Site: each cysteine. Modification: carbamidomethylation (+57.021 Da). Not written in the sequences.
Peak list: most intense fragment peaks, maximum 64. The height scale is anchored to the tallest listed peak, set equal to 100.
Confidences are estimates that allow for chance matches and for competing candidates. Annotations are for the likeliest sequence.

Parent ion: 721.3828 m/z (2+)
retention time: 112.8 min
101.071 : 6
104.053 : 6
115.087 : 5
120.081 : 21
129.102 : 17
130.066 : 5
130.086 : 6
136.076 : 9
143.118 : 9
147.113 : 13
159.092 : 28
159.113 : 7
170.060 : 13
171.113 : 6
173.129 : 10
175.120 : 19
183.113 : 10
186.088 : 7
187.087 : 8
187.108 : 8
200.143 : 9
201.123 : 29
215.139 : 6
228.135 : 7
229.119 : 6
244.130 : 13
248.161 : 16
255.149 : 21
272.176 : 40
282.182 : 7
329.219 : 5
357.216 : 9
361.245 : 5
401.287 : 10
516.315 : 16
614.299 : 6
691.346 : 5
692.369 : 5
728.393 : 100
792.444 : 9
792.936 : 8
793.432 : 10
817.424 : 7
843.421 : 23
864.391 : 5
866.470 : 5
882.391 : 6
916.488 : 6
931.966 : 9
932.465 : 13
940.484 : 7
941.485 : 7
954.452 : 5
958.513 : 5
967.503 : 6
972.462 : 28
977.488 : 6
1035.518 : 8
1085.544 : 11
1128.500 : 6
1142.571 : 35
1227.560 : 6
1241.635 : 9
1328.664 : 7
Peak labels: 728.393 [y6]; 1142.571 [y10]; 201.123 [b2]; 972.462 [y8]; 843.421 [y7]; 175.120 [y1]; 516.315 [y4]; 244.130 [int SVG]; 1085.544 [y9]; 401.287 [y3]; 183.113 [b2-H2O]; 173.129 [a2]; 143.118 [int GL-CO]; 357.216 [b4]; 1241.635 [y11]; 187.108 [int SV]; 159.113 [int SV-CO]; 282.182 [b3-H2O]; 1328.664 [y12]; 171.113 [int GL]; 229.119 [int DL]; 329.219 [a4]; 954.452 [y8-H2O]
Potential peptides:
1. ISVGLEDPDDLIR (99%)
PTMs: none
Precursor error: +3.5 ppm
Matched intensity: 49%
Protein: plant cystathionine gamma-synthase (DPMN_106854, A0A9D4K5P1)
Protein positions: 391-403
Neutral mass: 1440.751 Da
Residues the ladder does not order: P8-D9

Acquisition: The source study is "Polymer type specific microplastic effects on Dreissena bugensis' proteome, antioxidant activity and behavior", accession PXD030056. Organism: Dreissena rostriformis bugensis. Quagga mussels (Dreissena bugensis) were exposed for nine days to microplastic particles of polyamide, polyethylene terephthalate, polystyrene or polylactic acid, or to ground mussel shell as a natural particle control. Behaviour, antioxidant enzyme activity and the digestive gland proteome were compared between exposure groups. Sample details: material: digestive gland. Cleaved with trypsin. Analysis was carried out on Q Exactive HF-X.